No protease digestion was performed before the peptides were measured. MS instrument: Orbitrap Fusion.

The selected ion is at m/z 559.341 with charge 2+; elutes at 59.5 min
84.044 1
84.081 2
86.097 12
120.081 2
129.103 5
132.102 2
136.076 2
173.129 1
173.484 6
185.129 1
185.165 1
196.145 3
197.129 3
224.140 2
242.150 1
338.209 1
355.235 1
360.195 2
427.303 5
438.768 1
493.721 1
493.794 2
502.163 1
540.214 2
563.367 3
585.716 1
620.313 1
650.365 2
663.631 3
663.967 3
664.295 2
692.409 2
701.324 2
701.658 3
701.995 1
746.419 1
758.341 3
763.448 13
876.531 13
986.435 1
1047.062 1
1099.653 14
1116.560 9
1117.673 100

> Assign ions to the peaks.
132.10 is y1+ | 563.37 is y4+ | 692.41 is y5+ | 763.45 is y6+ | 876.53 is y7+ | 438.77 is y7++ | 242.15 is b2+ | 355.24 is b3+ | 493.79 is b8++ | 746.42 is y6-NH3+ | 224.14 is b2-H2O+ | 338.21 is b3-NH3+ | 1117.67 is parent+ | 84.04 is Imm-E-H2O | 84.08 is Imm-K-NH3 | 86.10 is Imm-L/I | 120.08 is Imm-F

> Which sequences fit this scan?
- QLIAEFKRL - 99%

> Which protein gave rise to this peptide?
DNA polymerase epsilon catalytic subunit A (POLE, Q07864), residues 1851 to 1859.